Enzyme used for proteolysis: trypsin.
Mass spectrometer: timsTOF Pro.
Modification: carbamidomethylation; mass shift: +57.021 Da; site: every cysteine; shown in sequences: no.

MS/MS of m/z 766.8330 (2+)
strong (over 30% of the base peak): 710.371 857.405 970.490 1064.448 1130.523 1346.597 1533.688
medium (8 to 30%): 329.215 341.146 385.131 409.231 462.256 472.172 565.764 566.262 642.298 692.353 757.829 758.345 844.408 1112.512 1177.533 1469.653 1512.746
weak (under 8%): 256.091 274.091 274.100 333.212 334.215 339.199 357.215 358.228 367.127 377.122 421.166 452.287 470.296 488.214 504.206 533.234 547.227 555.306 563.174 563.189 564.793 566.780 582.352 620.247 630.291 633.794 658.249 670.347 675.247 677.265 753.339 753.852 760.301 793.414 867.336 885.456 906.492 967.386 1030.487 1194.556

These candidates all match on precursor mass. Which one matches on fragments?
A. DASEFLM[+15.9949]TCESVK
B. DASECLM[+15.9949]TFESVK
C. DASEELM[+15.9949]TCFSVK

The answer is B, DASECLM[+15.9949]TFESVK.

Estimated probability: 99%
Peak assignments: y7 (857.405) | y6 (710.371) | y9 (1130.523) | y11 (1346.597) | y8 (970.490) | parent-18^2 (757.829) | y9^2 iso1 (566.262) | y6-18 (692.353) | y9-18 (1112.512) | y9^2 (565.764) | y4 (462.256) | b4-18 (385.131) | b3 (274.100) | y10^2 (630.291) | y8-64 (906.492) | b5 (563.174) | b6-18 (658.249) | b3-18 (256.091) | y3 (333.212)